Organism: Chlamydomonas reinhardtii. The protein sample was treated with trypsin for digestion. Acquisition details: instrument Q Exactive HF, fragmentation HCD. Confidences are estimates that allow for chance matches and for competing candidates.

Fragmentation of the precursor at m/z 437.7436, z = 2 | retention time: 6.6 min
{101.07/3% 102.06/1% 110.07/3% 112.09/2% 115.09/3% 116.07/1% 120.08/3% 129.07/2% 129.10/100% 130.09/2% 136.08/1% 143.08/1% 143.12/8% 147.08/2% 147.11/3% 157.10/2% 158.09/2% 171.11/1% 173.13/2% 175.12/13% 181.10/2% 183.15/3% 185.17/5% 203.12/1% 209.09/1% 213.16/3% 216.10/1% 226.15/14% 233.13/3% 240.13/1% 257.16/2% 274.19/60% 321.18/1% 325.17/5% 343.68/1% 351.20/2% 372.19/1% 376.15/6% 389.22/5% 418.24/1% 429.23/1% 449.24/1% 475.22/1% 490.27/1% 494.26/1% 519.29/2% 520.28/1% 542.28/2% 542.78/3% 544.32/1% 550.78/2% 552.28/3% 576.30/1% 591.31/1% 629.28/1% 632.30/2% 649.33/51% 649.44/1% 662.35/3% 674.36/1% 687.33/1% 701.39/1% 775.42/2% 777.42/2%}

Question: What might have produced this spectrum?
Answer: PKPYDVR 0.99

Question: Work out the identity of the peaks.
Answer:
y2	274.19
y5	649.33
b2	226.15
y1	175.12
internal PYD	376.15
y5++	325.17
y3	389.22
y4	552.28
y2-NH3	257.16
y1-NH3	158.09
y5-NH3	632.30
y6	777.42
imm R-NH3	112.09
imm Y	136.08
y3-NH3	372.19
internal PYDV	475.22
precursor-NH3++	429.23